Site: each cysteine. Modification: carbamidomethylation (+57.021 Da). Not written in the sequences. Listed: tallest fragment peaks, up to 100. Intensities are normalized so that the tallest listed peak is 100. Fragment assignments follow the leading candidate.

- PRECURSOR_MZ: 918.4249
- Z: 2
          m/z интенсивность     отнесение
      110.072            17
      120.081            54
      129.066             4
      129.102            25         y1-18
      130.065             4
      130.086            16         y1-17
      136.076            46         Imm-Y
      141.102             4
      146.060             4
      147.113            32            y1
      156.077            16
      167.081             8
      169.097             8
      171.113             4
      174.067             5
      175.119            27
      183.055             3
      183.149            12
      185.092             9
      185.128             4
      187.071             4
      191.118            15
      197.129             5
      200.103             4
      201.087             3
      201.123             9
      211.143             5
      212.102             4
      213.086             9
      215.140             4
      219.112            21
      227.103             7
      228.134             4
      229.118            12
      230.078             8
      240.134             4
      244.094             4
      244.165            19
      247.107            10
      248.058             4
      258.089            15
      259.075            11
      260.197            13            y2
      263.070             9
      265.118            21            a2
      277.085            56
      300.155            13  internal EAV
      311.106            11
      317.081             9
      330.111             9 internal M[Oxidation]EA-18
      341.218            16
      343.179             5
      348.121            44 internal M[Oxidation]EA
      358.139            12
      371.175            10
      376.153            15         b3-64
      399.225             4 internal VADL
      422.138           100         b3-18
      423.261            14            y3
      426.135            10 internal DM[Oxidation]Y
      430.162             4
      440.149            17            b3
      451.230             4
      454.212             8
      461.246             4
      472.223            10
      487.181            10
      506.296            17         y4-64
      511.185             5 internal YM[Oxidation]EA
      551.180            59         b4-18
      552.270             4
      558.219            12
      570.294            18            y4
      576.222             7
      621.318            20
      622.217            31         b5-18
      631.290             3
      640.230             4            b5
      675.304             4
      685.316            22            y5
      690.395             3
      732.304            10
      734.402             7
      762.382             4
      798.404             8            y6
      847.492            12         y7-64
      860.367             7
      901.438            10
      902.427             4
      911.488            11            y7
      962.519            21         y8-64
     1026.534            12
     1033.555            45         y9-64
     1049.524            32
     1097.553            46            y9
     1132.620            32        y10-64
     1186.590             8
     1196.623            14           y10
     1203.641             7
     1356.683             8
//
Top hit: EYM[Oxidation]EAVADLIDM[Oxidation]YLK - probable, 90% or EM[Oxidation]YEAVADLIDM[Oxidation]YLK - outside chance, 5%
Elemental formula: C81H126N16O28S2 | Error: -0.9 ppm | Matched intensity: 51% | Precursor neutral mass: 1834.835 Da

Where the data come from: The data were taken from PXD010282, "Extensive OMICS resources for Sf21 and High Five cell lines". Organisms in this study: Spodoptera frugiperda and Trichoplusia ni. Sample conditions: strain: Sf21; material: cells; extract: tryptic peptides, high pH reversed-phase prefractionated; method: MaxQuant Andromeda peak list, HCD FTMS. Peptides were generated by digestion with trypsin. Fragment m/z values are singly charged equivalents where a charge could be assigned, and as recorded otherwise.